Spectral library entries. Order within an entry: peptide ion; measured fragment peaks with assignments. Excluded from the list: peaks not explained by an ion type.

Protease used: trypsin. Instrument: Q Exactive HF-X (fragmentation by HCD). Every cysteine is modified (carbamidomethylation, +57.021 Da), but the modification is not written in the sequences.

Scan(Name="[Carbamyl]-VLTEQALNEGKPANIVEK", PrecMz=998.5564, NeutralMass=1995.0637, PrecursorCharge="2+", peaks=[(129.104,14.2,"y1-H2O"),(143.084,15.8,"b1"),(147.115,23.4,"y1"),(256.169,34.2,"b2"),(258.147,17.6,"y2-H2O"),(276.160,28.0,"y2"),(339.207,24.4,"b3-H2O"),(357.219,24.6,"b3"),(359.161,15.2,"internal-TEQ"),(375.230,30.5,"y3"),(468.252,35.1,"b4-H2O"),(472.245,11.0,"internal-LTEQ"),(486.263,17.5,"b4"),(614.324,13.3,"b5"),(656.371,10.7,"y12++"),(685.361,62.8,"b6"),(755.924,13.6,"y14++"),(770.451,100.0,"y7"),(798.448,9.1,"b7"),(820.447,10.3,"y15++"),(870.972,23.9,"y16++"),(898.546,9.1,"y8"),(927.513,47.4,"y17++"),(955.570,31.0,"y9"),(989.549,9.4,"precursor-H2O++"),(990.042,47.7,"precursor-NH3++"),(1041.529,13.6,"b9"),(1084.607,22.5,"y10"),(1198.656,42.2,"y11"),(1311.746,31.5,"y12"),(1382.784,24.3,"y13")])
Estimated probability: 0.90

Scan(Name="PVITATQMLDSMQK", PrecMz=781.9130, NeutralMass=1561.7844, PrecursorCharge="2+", peaks=[(129.104,17.2,"y1-H2O"),(147.115,15.7,"y1"),(169.136,77.1,"a2"),(197.131,100.0,"b2"),(310.220,20.9,"b3"),(493.250,17.2,"y4"),(608.278,11.3,"y5"),(773.400,10.7,"precursor-NH3++"),(1081.518,97.0,"y9"),(1152.554,26.6,"y10"),(1253.602,28.8,"y11"),(1366.681,21.0,"y12")])
Estimated probability: 0.99